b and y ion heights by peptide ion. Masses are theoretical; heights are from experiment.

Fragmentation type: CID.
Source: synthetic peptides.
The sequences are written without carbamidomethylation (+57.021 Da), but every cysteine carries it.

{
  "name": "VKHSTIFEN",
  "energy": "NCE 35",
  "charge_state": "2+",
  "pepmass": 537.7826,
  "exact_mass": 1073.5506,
  "peak_list": [[226.63,120,"b4^2"],[228.17,120,"b2"],[262.10,60,"y2"],[277.16,270,"b5^2"],[365.23,60,"b3"],[407.23,130,"b7^2"],[409.17,260,"y3"],[452.26,150,"b4"],[471.76,999,"b8^2"],[488.25,130,"y8^2"],[522.26,120,"y4"],[553.31,110,"b5"],[623.30,90,"y5"],[666.39,509,"b6"],[710.34,90,"y6"],[813.46,340,"b7"],[847.39,370,"y7"],[942.50,300,"b8"],[975.49,10,"y8"]]
}

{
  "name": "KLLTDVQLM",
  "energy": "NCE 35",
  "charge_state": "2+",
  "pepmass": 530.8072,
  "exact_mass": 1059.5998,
  "peak_list": [[150.06,30,"y1"],[228.66,10,"b4^2"],[242.19,30,"b2"],[263.14,340,"y2"],[355.27,140,"b3"],[391.20,140,"y3"],[399.74,100,"b7^2"],[456.32,779,"b4"],[490.27,60,"y4"],[571.34,90,"b5"],[605.30,50,"y5"],[670.41,310,"b6"],[706.34,160,"y6"],[798.47,919,"b7"],[819.43,50,"y7"],[911.56,999,"b8"]]
}

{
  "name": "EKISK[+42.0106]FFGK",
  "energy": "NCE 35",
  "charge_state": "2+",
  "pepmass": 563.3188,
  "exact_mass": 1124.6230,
  "peak_list": [[204.13,100,"y2"],[258.14,70,"b2"],[334.69,70,"y5^2"],[351.20,130,"y3"],[371.23,270,"b3"],[434.75,40,"y7^2"],[458.26,20,"b4"],[461.76,90,"b7^2"],[490.27,20,"b8^2"],[498.27,260,"y4"],[498.80,340,"y8^2"],[628.37,50,"b5"],[668.38,160,"y5"],[755.41,819,"y6"],[775.43,30,"b6"],[868.49,999,"y7"],[922.50,160,"b7"],[979.52,100,"b8"]]
}

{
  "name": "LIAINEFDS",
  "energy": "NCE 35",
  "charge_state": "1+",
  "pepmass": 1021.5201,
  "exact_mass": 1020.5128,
  "peak_list": [[298.21,10,"b3"],[368.15,10,"y3"],[411.30,60,"b4"],[497.19,30,"y4"],[525.34,70,"b5"],[611.23,150,"y5"],[654.38,220,"b6"],[724.31,150,"y6"],[795.35,240,"y7"],[801.45,340,"b7"],[908.44,40,"y8"],[916.48,999,"b8"]]
}

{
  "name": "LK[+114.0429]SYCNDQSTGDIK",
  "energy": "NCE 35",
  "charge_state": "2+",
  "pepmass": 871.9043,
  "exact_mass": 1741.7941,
  "peak_list": [[260.20,90,"y2"],[356.23,180,"b2"],[375.22,20,"y3"],[432.25,80,"y4"],[443.26,90,"b3"],[533.29,90,"y5"],[606.32,50,"b4"],[620.33,180,"y6"],[742.31,40,"b12^2"],[748.38,190,"y7"],[766.36,70,"b5"],[798.85,20,"b13^2"],[815.36,290,"y13^2"],[863.41,170,"y8"],[880.40,20,"b6"],[977.45,160,"y9"],[995.43,180,"b7"],[1123.48,100,"b8"],[1137.48,250,"y10"],[1210.52,60,"b9"],[1300.55,260,"y11"],[1311.56,60,"b10"],[1368.58,20,"b11"],[1387.58,999,"y12"],[1483.61,340,"b12"],[1596.70,60,"b13"]]
}

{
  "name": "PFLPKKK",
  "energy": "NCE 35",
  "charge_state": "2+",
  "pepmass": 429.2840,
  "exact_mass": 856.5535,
  "peak_list": [[147.11,150,"y1"],[245.13,909,"b2"],[275.21,110,"y2"],[307.22,40,"y5^2"],[356.23,230,"b6^2"],[358.21,599,"b3"],[380.76,90,"y6^2"],[403.30,60,"y3"],[455.27,10,"b4"],[500.36,999,"y4"],[583.36,90,"b5"],[613.44,839,"y5"],[711.46,490,"b6"],[760.51,200,"y6"]]
}

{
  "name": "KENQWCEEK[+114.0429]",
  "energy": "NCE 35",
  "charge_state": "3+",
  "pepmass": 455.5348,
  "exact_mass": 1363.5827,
  "peak_list": [[129.58,30,"b2^2"],[186.60,70,"b3^2"],[195.60,40,"y2^2"],[250.63,20,"b4^2"],[258.14,120,"b2"],[260.12,80,"y3^2"],[261.16,559,"y1"],[340.14,350,"y4^2"],[343.67,999,"b5^2"],[372.19,569,"b3"],[390.20,370,"y2"],[423.68,949,"b6^2"],[433.18,629,"y5^2"],[488.20,470,"b7^2"],[497.21,70,"y6^2"],[500.25,559,"b4"],[519.24,729,"y3"],[552.72,400,"b8^2"],[554.23,170,"y7^2"],[618.75,50,"y8^2"],[679.27,719,"y4"],[686.33,290,"b5"],[846.36,120,"b6"],[865.35,70,"y5"],[975.40,20,"b7"]]
}

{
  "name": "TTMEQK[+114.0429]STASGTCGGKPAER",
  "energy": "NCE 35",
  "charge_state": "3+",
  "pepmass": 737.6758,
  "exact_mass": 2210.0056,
  "peak_list": [[357.70,36,"y7^2"],[437.71,71,"y8^2"],[460.71,214,"b7^2"],[463.19,89,"b4"],[472.25,410,"y4"],[488.24,71,"y9^2"],[516.75,161,"y10^2"],[560.26,357,"y11^2"],[590.27,36,"b10^2"],[591.24,54,"b5"],[595.78,250,"y12^2"],[600.35,71,"y5"],[618.78,18,"b11^2"],[646.31,517,"y13^2"],[657.37,107,"y6"],[669.30,71,"b12^2"],[689.82,999,"y14^2"],[714.39,268,"y7"],[806.34,18,"b15^2"],[810.89,767,"y15^2"],[833.38,214,"b6"],[870.39,36,"b16^2"],[874.42,410,"y8"],[920.41,71,"b7"],[939.44,695,"y17^2"],[975.47,54,"y9"],[1004.96,820,"y18^2"],[1018.95,89,"b19^2"],[1021.46,36,"b8"],[1032.49,71,"y10"],[1092.50,71,"b9"],[1119.52,36,"y11"],[1179.53,18,"b10"]]
}

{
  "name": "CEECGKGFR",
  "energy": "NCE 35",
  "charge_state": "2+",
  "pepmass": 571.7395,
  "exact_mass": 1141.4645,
  "peak_list": [[175.12,80,"y1"],[290.08,370,"b2"],[322.19,110,"y2"],[362.68,200,"y6^2"],[379.21,999,"y3"],[382.64,10,"b6^2"],[419.12,559,"b3"],[427.20,150,"y7^2"],[484.68,110,"b8^2"],[491.72,130,"y8^2"],[507.30,330,"y4"],[564.33,929,"y5"],[579.15,110,"b4"],[636.18,170,"b5"],[724.36,879,"y6"],[764.27,160,"b6"],[821.29,50,"b7"],[853.40,949,"y7"],[968.36,250,"b8"],[982.44,50,"y8"]]
}

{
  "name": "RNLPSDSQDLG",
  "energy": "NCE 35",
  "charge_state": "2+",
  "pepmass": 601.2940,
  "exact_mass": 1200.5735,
  "peak_list": [[271.15,10,"b2"],[304.15,10,"y3"],[342.18,20,"b6^2"],[384.24,130,"b3"],[385.69,30,"b7^2"],[449.72,20,"b8^2"],[481.29,10,"b4"],[507.24,190,"b9^2"],[519.24,20,"y5"],[563.78,999,"b10^2"],[568.32,40,"b5"],[683.35,40,"b6"],[770.38,20,"b7"],[818.35,100,"y8"],[898.44,60,"b8"],[931.44,10,"y9"],[1013.46,120,"b9"]]
}

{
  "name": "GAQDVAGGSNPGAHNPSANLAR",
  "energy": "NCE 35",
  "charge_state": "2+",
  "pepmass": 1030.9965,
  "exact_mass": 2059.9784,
  "peak_list": [[372.15,20,"b4"],[471.22,40,"b5"],[473.28,50,"y4"],[542.26,30,"b6"],[544.32,30,"y5"],[554.29,10,"y11^2"],[599.28,20,"b7"],[602.81,50,"y12^2"],[631.35,40,"y6"],[656.30,30,"b8"],[659.83,20,"y13^2"],[728.40,789,"y7"],[731.86,30,"y15^2"],[743.33,30,"b9"],[760.37,130,"y16^2"],[794.86,20,"b18^2"],[795.89,130,"y17^2"],[842.45,500,"y8"],[845.42,350,"y18^2"],[857.37,70,"b10"],[902.94,80,"y19^2"],[966.97,50,"y20^2"],[979.51,380,"y9"],[1002.49,10,"y21^2"],[1011.45,20,"b12"],[1050.54,90,"y10"],[1082.49,70,"b13"],[1107.57,70,"y11"],[1204.62,999,"y12"],[1219.55,260,"b14"],[1318.66,170,"y13"],[1333.59,490,"b15"],[1405.69,90,"y14"],[1430.64,20,"b16"],[1462.71,90,"y15"],[1517.67,20,"b17"],[1519.74,210,"y16"],[1588.71,40,"b18"],[1590.77,120,"y17"],[1702.75,20,"b19"],[1815.84,20,"b20"],[1886.87,60,"b21"]]
}

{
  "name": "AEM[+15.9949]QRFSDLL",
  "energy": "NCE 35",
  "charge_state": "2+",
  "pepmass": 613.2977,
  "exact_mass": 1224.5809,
  "peak_list": [[201.09,40,"b2"],[245.19,50,"y2"],[316.64,20,"b5^2"],[348.12,20,"b3"],[360.21,20,"y3"],[433.69,30,"b7^2"],[447.24,40,"y4"],[476.18,20,"b4"],[491.21,250,"b8^2"],[513.26,100,"y8^2"],[547.75,999,"b9^2"],[577.78,20,"y9^2"],[594.31,80,"y5"],[632.28,120,"b5"],[750.41,40,"y6"],[779.35,90,"b6"],[866.38,110,"b7"],[878.47,40,"y7"],[981.41,200,"b8"],[1025.51,40,"y8"],[1094.49,60,"b9"]]
}

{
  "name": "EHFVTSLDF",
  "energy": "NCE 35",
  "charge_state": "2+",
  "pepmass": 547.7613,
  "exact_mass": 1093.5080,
  "peak_list": [[166.09,220,"y1"],[267.11,20,"b2"],[281.11,569,"y2"],[394.20,80,"y3"],[407.71,70,"b7^2"],[414.18,30,"b3"],[465.22,589,"b8^2"],[481.23,140,"y4"],[513.25,210,"b4"],[582.28,170,"y5"],[614.29,160,"b5"],[681.35,10,"y6"],[701.33,100,"b6"],[814.41,519,"b7"],[828.41,20,"y7"],[929.44,999,"b8"]]
}